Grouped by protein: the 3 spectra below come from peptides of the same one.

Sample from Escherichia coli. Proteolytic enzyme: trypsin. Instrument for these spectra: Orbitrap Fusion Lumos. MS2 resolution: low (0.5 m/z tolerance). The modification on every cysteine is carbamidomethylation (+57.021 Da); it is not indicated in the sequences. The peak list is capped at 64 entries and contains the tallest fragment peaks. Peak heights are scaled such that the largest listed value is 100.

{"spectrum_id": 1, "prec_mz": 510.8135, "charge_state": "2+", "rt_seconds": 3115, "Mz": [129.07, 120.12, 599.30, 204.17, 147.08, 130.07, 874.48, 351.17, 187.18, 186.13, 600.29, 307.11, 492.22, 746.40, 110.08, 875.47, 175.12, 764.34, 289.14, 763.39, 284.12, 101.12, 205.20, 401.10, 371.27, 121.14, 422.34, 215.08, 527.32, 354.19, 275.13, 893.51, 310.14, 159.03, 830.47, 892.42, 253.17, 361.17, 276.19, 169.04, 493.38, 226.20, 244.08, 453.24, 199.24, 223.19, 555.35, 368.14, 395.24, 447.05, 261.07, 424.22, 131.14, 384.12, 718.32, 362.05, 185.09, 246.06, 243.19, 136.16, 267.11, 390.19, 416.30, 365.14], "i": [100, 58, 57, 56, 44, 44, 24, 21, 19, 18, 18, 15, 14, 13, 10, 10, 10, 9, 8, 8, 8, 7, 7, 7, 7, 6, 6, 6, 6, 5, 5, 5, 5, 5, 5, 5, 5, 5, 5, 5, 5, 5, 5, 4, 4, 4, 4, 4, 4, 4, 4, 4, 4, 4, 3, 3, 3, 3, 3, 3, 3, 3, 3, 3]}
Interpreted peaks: 147.08 is y(1) | 275.13 is y(2) | 422.34 is y(3) | 215.08 is b(2) | 371.27 is b(3) | 599.30 is b(5) | 746.40 is b(6) | 874.48 is b(7) | 129.07 is y(1)-H2O | 354.19 is b(3)-NH3 | 187.18 is a(2) | 120.12 is Imm-F | 600.29 is b(5) isotope | 875.47 is b(7) isotope
Matches:
  TLRLDFKK - 98%

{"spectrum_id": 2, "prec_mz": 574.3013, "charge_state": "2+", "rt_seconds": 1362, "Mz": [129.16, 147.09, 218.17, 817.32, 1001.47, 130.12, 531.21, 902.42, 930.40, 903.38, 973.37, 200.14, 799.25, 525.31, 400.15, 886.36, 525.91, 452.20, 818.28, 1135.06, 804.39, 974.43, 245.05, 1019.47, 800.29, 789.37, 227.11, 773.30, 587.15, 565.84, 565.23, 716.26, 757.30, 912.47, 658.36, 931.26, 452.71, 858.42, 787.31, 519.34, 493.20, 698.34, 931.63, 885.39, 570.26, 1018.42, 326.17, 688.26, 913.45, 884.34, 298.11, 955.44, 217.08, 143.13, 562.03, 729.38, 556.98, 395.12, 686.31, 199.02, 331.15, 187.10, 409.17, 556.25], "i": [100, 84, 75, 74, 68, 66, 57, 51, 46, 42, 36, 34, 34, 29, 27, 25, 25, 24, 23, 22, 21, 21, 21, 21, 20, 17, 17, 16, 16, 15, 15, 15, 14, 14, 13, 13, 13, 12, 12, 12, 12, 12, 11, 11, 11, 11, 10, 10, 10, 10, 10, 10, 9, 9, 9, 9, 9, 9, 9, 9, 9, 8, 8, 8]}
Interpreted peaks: 147.09 is y(1) | 218.17 is y(2) | 331.15 is y(3) | 804.39 is y(7) | 452.20 is y(8)++ | 1018.42 is y(9) | 245.05 is b(2) | 587.15 is b(5) | 716.26 is b(6) | 817.32 is b(7) | 930.40 is b(8) | 1001.47 is b(9) | 129.16 is y(1)-H2O | 200.14 is y(2)-H2O | 227.11 is b(2)-H2O | 326.17 is b(3)-H2O | 570.26 is b(5)-NH3 | 698.34 is b(6)-H2O | 799.25 is b(7)-H2O | 912.47 is b(8)-H2O | 217.08 is a(2) | 688.26 is a(6) | 789.37 is a(7) | 565.23 is precursor-H2O++ | 818.28 is b(7) isotope | 913.45 is b(8)-H2O isotope | 931.26 is b(8) isotope
Matches:
  EDVSRETIAK - 99%

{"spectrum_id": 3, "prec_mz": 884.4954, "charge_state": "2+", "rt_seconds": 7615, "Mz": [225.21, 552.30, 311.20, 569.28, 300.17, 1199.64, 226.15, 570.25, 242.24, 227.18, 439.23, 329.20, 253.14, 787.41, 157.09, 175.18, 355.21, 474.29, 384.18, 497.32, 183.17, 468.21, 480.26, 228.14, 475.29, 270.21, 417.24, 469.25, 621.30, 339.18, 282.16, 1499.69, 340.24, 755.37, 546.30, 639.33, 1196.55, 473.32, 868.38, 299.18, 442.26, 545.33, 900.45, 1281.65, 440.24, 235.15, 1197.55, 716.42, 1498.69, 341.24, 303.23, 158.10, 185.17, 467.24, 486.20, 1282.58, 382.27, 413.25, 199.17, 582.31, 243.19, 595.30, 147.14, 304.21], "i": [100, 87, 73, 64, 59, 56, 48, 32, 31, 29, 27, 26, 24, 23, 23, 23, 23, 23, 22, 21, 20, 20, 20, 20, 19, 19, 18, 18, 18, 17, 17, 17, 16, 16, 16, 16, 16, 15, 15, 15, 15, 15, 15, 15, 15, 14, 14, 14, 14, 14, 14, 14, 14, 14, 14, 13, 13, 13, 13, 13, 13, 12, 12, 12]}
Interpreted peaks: 175.18 is y(1) | 787.41 is y(8) | 900.45 is y(9) | 1199.64 is y(11) | 1498.69 is y(14) | 270.21 is b(2) | 569.28 is b(5) | 755.37 is b(6) | 868.38 is b(7) | 1196.55 is b(11) | 157.09 is y(1)-H2O | 329.20 is y(3)-NH3 | 253.14 is b(2)-NH3 | 552.30 is b(5)-NH3 | 242.24 is a(2) | 339.18 is a(3) | 570.25 is b(5) isotope | 1197.55 is b(11) isotope
Matches:
  RLPSDWLLSAGLINGR - 99%

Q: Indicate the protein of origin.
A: 5-methyltetrahydropteroyltriglutamate--homocysteine methyltransferase (metE, Q8X8L5).

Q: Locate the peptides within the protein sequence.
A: RLPSDWLLSAGLINGR (279-294), TLRLDFKK (442-449), EDVSRETIAK (566-575).

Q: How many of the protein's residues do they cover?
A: Covered: 34 of 753 residues = 5%.